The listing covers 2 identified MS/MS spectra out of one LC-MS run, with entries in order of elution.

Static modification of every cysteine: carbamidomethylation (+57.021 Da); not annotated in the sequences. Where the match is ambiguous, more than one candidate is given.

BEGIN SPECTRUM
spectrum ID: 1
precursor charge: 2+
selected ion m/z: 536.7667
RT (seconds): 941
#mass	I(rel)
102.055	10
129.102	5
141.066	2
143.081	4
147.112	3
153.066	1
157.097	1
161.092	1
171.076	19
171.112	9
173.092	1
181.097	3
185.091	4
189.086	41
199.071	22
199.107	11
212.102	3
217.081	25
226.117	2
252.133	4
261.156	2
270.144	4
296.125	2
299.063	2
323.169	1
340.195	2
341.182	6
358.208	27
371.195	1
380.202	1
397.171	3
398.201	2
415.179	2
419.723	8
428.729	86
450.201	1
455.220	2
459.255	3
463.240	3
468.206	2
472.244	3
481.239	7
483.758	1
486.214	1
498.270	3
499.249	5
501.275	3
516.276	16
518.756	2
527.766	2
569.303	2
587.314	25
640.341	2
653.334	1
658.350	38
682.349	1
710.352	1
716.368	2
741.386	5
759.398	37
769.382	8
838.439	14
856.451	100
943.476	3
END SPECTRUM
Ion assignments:
* 856.45 = y9
* 428.73 = y9 2+
* 189.09 = a2
* 658.35 = y7
* 759.40 = y8
* 358.21 = y3
* 587.31 = y6
* 217.08 = b2
* 199.07 = b2-H2O
* 516.28 = y5
* 838.44 = y9-H2O
* 199.11 = internal PT
* 102.06 = a1
* 171.11 = internal PT-CO
* 419.72 = y9-H2O 2+
* 341.18 = y3-NH3
* 129.10 = y1-H2O
* 741.39 = y8-H2O
* 499.25 = y5-NH3
* 270.14 = internal PTA
* 252.13 = internal PTA-H2O
* 143.08 = internal AA
* 185.09 = internal SP
* 397.17 = b4-H2O
* 472.24 = y10 2+
* 459.26 = y4
* 147.11 = y1
* 181.10 = internal PT-H2O
* 943.48 = y10
* 463.24 = y10-H2O 2+
* 212.10 = internal PN
* 498.27 = y5-H2O
* 468.21 = b5-H2O
* 261.16 = y2
* 415.18 = b4
* 640.34 = y7-H2O
* 296.13 = b3-H2O
* 340.20 = y3-H2O
* 569.30 = y6-H2O
* 398.20 = internal PTAAG
* 527.77 = precursor-H2O 2+
* 371.20 = y8-H2O 2+
* 157.10 = internal SP-CO
* 486.21 = b5
* 173.09 = internal TA
* 380.20 = y8 2+
Shortlist:
1) [+42.0106]-SSPTAAGTPNK - 99%
Modifications: acetylation on the N-terminus; Calculated mass: 1071.5197 Da

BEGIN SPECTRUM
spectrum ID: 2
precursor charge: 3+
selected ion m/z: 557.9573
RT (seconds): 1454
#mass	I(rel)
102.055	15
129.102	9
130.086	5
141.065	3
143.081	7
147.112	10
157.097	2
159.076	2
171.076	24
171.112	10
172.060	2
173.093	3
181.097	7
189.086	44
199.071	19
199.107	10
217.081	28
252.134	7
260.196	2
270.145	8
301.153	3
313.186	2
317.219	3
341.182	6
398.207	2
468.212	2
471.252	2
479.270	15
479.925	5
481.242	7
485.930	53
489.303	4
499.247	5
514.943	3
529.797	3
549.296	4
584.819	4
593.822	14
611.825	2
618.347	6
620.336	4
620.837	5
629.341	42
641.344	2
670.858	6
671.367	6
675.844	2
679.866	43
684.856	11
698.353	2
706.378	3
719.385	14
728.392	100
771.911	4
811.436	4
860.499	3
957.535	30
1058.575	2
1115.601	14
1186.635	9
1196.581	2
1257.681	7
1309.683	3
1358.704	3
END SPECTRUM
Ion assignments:
* 728.39 = y15 2+
* 485.93 = y15 3+
* 189.09 = a2
* 679.87 = y14 2+
* 629.34 = y13 2+
* 957.54 = y9
* 217.08 = b2
* 199.07 = b2-H2O
* 479.27 = y9 2+
* 102.06 = a1
* 593.82 = y12 2+
* 1115.60 = y11
* 719.39 = y15-H2O 2+
* 199.11 = internal PT
* 147.11 = y1
* 171.11 = internal GL
* 129.10 = y1-H2O
* 1186.64 = y12
* 270.15 = internal PTA
* 1257.68 = y13
* 143.08 = internal AA
* 181.10 = internal PT-H2O
* 252.13 = internal PTA-H2O
* 618.35 = y6
* 341.18 = internal PTAA
* 670.86 = y14-H2O 2+
* 499.25 = internal PTAAGT
* 620.84 = y13-NH3 2+
* 130.09 = y1-NH3
* 771.91 = y16 2+
* 584.82 = y12-H2O 2+
* 489.30 = y5
* 620.34 = y13-H2O 2+
* 549.30 = y11-H2O 2+
* 317.22 = y3
* 301.15 = internal TAAG
* 514.94 = y16 3+
* 141.07 = internal GT-H2O
* 173.09 = internal TA
* 529.80 = y10 2+
* 260.20 = y2
* 1058.58 = y10
* 159.08 = internal GT
* 468.21 = b5-H2O
Shortlist:
1) [+42.0106]-SSPTAAGTPNKETAGLK - 99%
Modifications: acetylation on the N-terminus; Calculated mass: 1670.8475 Da

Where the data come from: The sample was taken from Homo sapiens. Fragment ions were generated by HCD.